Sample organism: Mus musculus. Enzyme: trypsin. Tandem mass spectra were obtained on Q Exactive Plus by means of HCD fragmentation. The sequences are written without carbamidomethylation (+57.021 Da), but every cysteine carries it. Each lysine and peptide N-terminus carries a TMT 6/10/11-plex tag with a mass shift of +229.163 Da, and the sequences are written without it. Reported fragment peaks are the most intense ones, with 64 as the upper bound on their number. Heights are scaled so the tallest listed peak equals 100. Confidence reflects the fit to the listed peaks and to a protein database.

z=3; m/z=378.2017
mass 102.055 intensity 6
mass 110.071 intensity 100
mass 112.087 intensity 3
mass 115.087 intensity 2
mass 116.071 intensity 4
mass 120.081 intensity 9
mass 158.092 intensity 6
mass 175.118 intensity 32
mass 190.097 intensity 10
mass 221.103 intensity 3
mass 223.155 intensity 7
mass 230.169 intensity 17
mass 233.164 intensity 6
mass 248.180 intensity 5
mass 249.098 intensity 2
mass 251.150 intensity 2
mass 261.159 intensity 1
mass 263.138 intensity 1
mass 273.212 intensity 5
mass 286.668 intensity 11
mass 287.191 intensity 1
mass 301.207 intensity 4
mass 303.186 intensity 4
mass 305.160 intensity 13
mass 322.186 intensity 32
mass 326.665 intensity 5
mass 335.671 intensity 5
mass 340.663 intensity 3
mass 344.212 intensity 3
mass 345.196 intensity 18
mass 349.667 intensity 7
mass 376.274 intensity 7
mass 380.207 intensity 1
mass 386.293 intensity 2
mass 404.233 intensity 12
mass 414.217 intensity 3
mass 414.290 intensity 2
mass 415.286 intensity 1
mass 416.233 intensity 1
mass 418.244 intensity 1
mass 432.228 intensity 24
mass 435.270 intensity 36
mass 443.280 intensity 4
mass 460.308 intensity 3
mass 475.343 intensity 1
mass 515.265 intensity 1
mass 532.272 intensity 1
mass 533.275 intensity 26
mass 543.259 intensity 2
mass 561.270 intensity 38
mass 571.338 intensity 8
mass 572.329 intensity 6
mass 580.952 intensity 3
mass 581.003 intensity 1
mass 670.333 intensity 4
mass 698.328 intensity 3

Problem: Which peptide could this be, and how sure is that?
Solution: DSEHIFR, probability 99%

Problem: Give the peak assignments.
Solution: 102.055 -> E immonium, 110.071 -> H immonium, 112.087 -> R-NH3 immonium, 120.081 -> F immonium, 158.092 -> y1-NH3, 175.118 -> y1, 223.155 -> internal HI-CO, 230.169 -> cleaved tag, 233.164 -> internal IF-CO, 251.150 -> internal HI, 261.159 -> internal IF, 286.668 -> y4++, 305.160 -> y2-NH3, 322.186 -> y2, 340.663 -> b4-H2O++, 345.196 -> b1, 349.667 -> b4++, 404.233 -> a2, 414.217 -> b2-H2O, 418.244 -> y3-NH3, 432.228 -> b2, 435.270 -> y3, 533.275 -> a3, 543.259 -> b3-H2O, 561.270 -> b3, 572.329 -> y4, 670.333 -> a4, 698.328 -> b4